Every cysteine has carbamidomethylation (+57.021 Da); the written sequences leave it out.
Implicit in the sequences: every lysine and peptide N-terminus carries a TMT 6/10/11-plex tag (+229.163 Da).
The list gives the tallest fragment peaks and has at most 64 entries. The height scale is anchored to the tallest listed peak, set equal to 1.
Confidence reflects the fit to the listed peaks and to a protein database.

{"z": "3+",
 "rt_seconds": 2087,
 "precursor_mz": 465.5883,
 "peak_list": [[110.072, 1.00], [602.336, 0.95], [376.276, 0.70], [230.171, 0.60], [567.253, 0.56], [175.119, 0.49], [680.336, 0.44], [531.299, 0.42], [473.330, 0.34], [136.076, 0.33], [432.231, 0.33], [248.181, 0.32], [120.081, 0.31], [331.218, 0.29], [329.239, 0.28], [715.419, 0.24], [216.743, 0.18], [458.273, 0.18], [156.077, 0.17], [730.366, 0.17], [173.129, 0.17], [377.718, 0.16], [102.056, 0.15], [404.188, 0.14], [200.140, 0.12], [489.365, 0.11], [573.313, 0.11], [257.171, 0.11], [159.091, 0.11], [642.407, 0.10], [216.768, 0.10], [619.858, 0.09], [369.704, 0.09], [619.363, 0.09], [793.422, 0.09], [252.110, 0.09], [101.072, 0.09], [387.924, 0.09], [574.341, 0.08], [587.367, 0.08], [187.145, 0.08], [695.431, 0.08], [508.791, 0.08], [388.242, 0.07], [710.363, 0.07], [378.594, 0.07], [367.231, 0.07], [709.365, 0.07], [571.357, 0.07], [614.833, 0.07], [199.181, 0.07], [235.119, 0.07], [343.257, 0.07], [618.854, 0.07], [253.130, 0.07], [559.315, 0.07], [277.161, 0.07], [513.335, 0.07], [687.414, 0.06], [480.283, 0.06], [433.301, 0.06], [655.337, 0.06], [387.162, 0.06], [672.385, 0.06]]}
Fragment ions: 136.076 -> imm(Y), 175.119 -> y1, 230.171 -> tag ion, 387.162 -> y3-NH3, 404.188 -> y3, 432.231 -> b2, 531.299 -> b3, 567.253 -> y4, 574.341 -> a4, 602.336 -> b4, 680.336 -> y5, 715.419 -> b5, 793.422 -> y6
Sequence: SDVAILYNDR, very high, 99%
Mods: only the fixed ones
Formula: C58[13C]4H100N15[15N]O20
Explained intensity: 39%
Cleavages seen: 7 of 9
Organism: Rattus norvegicus
Residues the ladder does not order: S1-D2, N8-D9

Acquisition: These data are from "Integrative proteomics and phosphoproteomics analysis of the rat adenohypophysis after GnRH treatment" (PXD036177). Derived from Rattus norvegicus. Sample conditions: material: adenohypophysis; multiplexed conditions: negative control and GnRH (gonadorelin) treated. Digestion was done with trypsin. The instrument in this experiment was Q Exactive HF; ions were fragmented by HCD.